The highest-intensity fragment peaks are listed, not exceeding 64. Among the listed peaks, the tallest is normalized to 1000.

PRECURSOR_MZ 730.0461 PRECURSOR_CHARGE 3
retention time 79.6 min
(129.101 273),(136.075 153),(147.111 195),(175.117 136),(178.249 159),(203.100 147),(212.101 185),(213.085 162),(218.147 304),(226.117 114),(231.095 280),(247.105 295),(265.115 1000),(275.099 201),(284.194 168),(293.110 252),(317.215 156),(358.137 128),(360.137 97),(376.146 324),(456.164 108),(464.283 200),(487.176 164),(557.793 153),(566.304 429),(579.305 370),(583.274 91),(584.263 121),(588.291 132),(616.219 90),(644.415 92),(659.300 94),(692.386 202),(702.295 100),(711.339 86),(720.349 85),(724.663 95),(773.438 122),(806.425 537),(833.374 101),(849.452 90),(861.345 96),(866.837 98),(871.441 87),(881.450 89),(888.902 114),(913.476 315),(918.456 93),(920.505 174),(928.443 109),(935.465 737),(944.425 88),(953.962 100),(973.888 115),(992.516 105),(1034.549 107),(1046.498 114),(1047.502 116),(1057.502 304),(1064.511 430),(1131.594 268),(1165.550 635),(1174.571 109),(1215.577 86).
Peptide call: KDLGQTVEGEPNFEIDIKR
Probability: 0.90
Modifications: none
Formula: C95H154N26O33
Theoretical neutral mass: 2187.1172 Da
Matched intensity: 16%
Cleavages seen: 7 of 18
Measured neutral mass: 2187.116 Da
Order not fixed by the main ion series: K1-E8, E14-K18
Peak assignments:
(129.101 273) ?,(136.075 153) ?,(147.111 195) ?,(175.117 136) y(1),(178.249 159) ?,(203.100 147) ?,(212.101 185) ?,(213.085 162) ?,(218.147 304) ?,(226.117 114) b(2)-H2O,(231.095 280) ?,(247.105 295) ?,(265.115 1000) ?,(275.099 201) ?,(284.194 168) ?,(293.110 252) ?,(317.215 156) ?,(358.137 128) ?,(360.137 97) ?,(376.146 324) ?,(456.164 108) ?,(464.283 200) ?,(487.176 164) ?,(557.793 153) y(9)-NH3(2+),(566.304 429) y(9)(2+),(579.305 370) ?,(583.274 91) ?,(584.263 121) ?,(588.291 132) ?,(616.219 90) ?,(644.415 92) ?,(659.300 94) ?,(692.386 202) ?,(702.295 100) ?,(711.339 86) ?,(720.349 85) ?,(724.663 95) ?,(773.438 122) y(6),(806.425 537) ?,(833.374 101) ?,(849.452 90) ?,(861.345 96) ?,(866.837 98) ?,(871.441 87) b(8),(881.450 89) ?,(888.902 114) ?,(913.476 315) ?,(918.456 93) ?,(920.505 174) y(7),(928.443 109) b(9),(935.465 737) ?,(944.425 88) ?,(953.962 100) ?,(973.888 115) ?,(992.516 105) ?,(1034.549 107) y(8),(1046.498 114) ?,(1047.502 116) ?,(1057.502 304) b(10),(1064.511 430) ?,(1131.594 268) y(9),(1165.550 635) ?,(1174.571 109) ?,(1215.577 86) ?.

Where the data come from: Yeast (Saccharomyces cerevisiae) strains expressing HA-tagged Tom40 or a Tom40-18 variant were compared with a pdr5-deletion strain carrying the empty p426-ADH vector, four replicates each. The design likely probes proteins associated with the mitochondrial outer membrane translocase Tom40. Sample conditions: organism: Saccharomyces cerevisiae. Protein digestion was performed with trypsin. Fragmentation by HCD.